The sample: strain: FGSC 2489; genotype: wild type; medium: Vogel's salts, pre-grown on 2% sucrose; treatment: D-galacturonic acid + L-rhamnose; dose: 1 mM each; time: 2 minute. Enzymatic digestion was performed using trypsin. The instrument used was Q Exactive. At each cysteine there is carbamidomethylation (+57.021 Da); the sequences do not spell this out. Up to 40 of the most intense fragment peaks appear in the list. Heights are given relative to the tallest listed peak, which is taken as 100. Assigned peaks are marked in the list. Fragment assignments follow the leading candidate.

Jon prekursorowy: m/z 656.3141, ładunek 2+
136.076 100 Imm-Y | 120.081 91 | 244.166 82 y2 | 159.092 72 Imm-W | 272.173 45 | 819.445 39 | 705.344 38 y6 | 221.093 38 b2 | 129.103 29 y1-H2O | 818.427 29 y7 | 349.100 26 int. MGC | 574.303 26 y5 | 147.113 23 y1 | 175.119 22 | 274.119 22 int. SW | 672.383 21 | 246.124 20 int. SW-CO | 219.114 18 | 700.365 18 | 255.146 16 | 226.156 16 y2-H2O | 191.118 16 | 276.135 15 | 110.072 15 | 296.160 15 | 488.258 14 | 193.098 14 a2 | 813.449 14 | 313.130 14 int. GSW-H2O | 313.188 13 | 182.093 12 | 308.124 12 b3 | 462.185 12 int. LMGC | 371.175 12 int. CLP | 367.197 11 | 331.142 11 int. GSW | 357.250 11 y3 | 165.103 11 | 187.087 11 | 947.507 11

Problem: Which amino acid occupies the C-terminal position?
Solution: Lysine [K].

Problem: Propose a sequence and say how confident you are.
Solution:
1. YGSWLMGCLPK (0.99)

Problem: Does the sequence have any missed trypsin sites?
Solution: No, none.